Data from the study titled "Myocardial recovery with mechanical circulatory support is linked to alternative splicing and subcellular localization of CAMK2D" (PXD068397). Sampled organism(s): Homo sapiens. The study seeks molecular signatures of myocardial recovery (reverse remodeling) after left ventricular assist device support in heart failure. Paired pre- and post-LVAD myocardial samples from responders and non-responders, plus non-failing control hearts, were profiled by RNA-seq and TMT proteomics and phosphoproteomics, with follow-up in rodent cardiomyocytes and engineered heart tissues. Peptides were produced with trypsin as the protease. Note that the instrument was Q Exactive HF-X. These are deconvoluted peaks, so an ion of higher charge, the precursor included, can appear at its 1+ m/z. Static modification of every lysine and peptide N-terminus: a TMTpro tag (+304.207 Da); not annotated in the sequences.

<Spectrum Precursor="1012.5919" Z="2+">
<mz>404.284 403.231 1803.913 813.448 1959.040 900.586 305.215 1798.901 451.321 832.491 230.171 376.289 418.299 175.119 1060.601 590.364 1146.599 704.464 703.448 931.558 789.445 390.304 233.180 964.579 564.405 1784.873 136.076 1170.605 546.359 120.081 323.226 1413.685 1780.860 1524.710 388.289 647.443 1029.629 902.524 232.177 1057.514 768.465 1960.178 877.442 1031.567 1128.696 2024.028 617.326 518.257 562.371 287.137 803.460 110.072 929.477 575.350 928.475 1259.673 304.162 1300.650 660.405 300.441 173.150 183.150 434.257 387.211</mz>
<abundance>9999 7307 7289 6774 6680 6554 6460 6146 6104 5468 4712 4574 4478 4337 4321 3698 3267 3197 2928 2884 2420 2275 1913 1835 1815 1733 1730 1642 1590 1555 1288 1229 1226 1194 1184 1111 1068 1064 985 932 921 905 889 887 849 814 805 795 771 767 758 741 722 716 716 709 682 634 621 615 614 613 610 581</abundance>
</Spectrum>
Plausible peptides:
1. VWLEVEPVGM(+15.99)LK (near certain, 99%)
Elemental formula: C82[13C]14H156N16[15N]4O24S; Monoisotopic mass: 2023.1673 Da; Protein match: Cell surface glycoprotein MUC18 (MCAM, P43121); Taxon: Homo sapiens; Residues whose order the peaks leave open: P7-V8, G9-M10
Fragment assignments: 305.215 tag ion, 376.289 a1, 404.284 b1, 451.321 y1, 562.371 a2, 564.405 y2, 590.364 b2, 647.443 y3-CH4SO, 703.448 b3, 704.464 y4-CH4SO, 768.465 y4, 832.491 b4, 900.586 y6-CH4SO, 931.558 b5, 964.579 y6, 1029.629 y7-CH4SO, 1060.601 b6, 1128.696 y8-CH4SO